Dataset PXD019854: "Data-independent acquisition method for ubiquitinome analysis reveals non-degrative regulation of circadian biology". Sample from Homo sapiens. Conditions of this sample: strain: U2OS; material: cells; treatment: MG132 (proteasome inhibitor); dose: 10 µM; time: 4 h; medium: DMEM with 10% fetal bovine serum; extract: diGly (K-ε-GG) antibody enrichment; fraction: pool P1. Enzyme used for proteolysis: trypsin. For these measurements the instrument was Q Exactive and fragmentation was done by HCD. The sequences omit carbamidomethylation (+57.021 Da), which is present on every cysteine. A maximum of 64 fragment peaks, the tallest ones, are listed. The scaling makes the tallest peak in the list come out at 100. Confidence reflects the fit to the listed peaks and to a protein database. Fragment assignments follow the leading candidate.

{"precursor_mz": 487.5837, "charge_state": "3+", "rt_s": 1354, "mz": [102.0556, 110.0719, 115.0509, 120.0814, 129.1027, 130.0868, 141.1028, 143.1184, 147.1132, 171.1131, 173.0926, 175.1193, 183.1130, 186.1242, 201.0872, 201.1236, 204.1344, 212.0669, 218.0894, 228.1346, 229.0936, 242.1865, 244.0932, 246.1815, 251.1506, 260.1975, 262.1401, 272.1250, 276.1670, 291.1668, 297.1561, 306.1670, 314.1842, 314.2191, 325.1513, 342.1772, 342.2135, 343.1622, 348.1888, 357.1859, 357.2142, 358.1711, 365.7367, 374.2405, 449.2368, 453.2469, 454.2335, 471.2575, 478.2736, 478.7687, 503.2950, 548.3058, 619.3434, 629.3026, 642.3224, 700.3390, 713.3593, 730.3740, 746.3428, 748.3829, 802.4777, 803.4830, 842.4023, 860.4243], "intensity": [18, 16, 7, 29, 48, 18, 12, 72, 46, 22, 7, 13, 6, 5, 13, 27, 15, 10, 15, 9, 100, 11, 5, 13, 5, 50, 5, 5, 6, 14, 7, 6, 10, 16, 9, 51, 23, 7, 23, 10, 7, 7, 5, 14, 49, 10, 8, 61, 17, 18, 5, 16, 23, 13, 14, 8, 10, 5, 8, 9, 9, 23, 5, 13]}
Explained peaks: y1 +K 147.11 | y2 +G 204.13 | y3 +S 291.17 | y4 +G 348.19 | y5 +T 449.24 | y6 +V 548.31 | y7 +A 619.34 | y8 +E 748.38 | b2 +NK(gg) 357.19 | b5 +DVA 642.32 | b6 +A 713.36 | b7 +E 842.40 | b12^2 629.30 | y1-H2O 129.10 | y1-NH3 130.09 | y2-H2O 186.12 | y8-H2O 730.37 | internal-AAE 272.13 | internal-AAEA 343.16 | immonium E 102.06
Hits:
1. NK(gg)DVAAEAVTGSGK 99%
Calculated monoisotopic mass: 1459.7267 Da
Precursor mass error: +1.8 ppm
Share of listed intensity explained: 31%
Cleavages seen: 10 of 13
Organism: Homo sapiens
Residues the ladder does not order: N1-K2, D3-A5